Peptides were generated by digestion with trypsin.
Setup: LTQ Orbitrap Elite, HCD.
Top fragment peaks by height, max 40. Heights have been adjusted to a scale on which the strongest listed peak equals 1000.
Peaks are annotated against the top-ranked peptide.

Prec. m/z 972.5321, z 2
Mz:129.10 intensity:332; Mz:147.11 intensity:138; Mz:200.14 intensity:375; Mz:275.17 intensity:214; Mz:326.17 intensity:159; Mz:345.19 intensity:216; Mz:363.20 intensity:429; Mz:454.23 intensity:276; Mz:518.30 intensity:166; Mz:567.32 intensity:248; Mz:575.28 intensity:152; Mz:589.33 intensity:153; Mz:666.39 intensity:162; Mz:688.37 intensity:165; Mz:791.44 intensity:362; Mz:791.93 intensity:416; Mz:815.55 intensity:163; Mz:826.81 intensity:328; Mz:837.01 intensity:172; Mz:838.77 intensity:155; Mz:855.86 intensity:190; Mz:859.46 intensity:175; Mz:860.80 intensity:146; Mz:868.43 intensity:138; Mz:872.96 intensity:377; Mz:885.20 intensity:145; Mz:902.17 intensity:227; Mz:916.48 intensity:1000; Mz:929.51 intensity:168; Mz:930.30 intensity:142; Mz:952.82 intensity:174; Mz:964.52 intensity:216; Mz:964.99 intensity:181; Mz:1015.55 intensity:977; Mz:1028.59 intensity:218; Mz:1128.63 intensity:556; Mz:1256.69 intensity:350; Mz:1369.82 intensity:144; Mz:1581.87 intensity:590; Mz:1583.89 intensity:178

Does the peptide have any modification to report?
No modifications to list.

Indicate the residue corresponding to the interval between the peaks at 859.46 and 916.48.
With a residue mass of 57.02, glycine (G) matches the gap of 57.02.

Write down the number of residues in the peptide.
20 residues.

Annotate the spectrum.
147.11 y1 +K, 275.17 y3 +GA, 518.30 y6 +TAA, 589.33 y7 +A, 859.46 y10 +GNV, 916.48 y11 +G, 1015.55 y12 +V, 1128.63 y13 +I, 1256.69 y14 +Q, 1581.87 y17 +PDL, 791.44 y17^2+, 872.96 y18^2+ +Y, 200.14 b2 +AK, 363.20 b3 +Y, 575.28 b5 +PD, 688.37 b6 +L, 929.51 b8 +QI, 1028.59 b9 +V, 129.10 y1-H2O, 345.19 b3-H2O, 326.17 int(PDL), 454.23 int(PDLQ), 567.32 int(PDLQI), 666.39 int(PDLQIV)

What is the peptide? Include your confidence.
AKYPDLQIVGGNVATAAGAK
Conf.: confident
Alternative assignments: none found

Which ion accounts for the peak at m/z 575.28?
The ion observed at m/z 575.28 is b5. It represents the first 5 residues (AKYPD), charge 1+.